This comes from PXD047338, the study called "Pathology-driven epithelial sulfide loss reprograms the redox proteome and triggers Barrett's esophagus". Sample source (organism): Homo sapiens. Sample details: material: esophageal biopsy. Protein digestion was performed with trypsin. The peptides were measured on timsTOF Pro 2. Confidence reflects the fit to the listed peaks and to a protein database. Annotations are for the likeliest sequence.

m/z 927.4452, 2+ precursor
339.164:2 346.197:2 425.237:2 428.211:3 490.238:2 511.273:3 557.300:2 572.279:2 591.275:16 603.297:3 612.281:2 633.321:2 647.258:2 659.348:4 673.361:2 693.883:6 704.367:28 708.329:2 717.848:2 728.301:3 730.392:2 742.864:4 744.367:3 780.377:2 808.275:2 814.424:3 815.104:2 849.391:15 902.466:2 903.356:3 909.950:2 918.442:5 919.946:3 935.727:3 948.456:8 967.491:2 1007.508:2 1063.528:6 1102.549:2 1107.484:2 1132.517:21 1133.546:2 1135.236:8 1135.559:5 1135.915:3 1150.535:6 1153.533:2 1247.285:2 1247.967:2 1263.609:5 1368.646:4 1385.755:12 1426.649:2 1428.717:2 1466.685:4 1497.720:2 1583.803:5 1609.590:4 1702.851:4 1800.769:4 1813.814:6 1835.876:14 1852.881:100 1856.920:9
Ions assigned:
849.391	y9
948.456	y10 +V
1150.535	y11 +W[+15.9949]
1263.609	y12 +L
1497.720	y14 +AY
428.211	b5
591.275	b6 +Y
704.367	b7 +L
1132.517	y11-H2O
339.164	b4-H2O
918.442	parent-H2O²⁺
Best hit: TPSAAYLW[+15.9949]VGTGASEAEK [0.40]; something else [0.60]
Observed mass: 1852.876 Da